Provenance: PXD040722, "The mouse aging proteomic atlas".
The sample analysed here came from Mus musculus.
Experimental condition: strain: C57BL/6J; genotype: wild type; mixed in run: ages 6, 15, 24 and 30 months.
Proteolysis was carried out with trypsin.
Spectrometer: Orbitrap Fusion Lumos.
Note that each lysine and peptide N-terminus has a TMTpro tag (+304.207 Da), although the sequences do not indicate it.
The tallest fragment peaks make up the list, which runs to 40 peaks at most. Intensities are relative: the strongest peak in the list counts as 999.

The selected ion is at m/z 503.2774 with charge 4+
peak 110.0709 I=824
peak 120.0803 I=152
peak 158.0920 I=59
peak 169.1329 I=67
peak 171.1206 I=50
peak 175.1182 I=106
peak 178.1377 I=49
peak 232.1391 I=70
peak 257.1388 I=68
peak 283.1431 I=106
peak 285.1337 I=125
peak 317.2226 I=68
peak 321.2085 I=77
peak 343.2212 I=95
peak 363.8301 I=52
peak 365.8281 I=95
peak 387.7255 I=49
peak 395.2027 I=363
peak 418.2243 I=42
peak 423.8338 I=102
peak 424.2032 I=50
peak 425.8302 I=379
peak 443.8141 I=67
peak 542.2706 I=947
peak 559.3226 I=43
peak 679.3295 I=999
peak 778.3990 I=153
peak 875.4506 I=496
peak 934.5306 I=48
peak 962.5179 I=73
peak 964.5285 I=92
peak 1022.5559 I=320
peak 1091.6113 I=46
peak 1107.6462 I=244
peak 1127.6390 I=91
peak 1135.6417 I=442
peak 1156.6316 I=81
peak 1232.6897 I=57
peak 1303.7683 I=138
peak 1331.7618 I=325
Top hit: ARP(ox)EFTLPVHFYGR (leaning, 70%)
Measured neutral mass: 2009.080 Da
Annotated peaks:
  175.1182 y1
  232.1391 y2
  395.2027 y3
  542.2706 y4
  679.3295 y5
  778.3990 y6
  875.4506 y7
  387.7255 b4++
  1022.5559 b6
  1135.6417 b7
  1232.6897 b8
  1331.7618 b9
  158.0920 y1-NH3
  559.3226 b7-H2O++
  1107.6462 a7
  1303.7683 a9
  257.1388 HF-CO internal
  285.1337 HF internal
  110.0709 Imm-H
  120.0803 Imm-F